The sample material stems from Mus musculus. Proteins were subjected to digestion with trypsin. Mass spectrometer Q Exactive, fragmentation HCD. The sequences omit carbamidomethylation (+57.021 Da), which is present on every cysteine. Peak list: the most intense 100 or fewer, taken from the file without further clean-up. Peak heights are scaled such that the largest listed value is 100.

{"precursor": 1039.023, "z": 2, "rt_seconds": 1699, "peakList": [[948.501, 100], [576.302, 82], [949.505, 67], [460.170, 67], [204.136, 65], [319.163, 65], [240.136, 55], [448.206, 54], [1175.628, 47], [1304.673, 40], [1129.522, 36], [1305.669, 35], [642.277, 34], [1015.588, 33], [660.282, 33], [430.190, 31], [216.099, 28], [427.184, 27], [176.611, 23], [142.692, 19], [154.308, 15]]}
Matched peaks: y2+ +GK (204.136); y3+ +N[Deamidated] (319.163); y4+ +E (448.206); y5+ +K (576.302); y9+ (948.501); y11+ +NI (1175.628); y12+ +E (1304.673); b7+ (660.282); y4-H2O+ (430.190); b3-H2O+ (240.136); b7-H2O+ (642.277); internal-SGA (216.099); y9+ isotope (949.505); y12+ isotope (1305.669)
Candidate sequences:
1. ISGAEDSIENIGTTIKEN[Deamidated]GK: 90%
Modifications: deamidation on N18
Elemental formula: C86H145N23O36
Intensity explained: 77%
Backbone bonds with an ion: 8 of 19
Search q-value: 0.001
Measured neutral mass: 2076.031 Da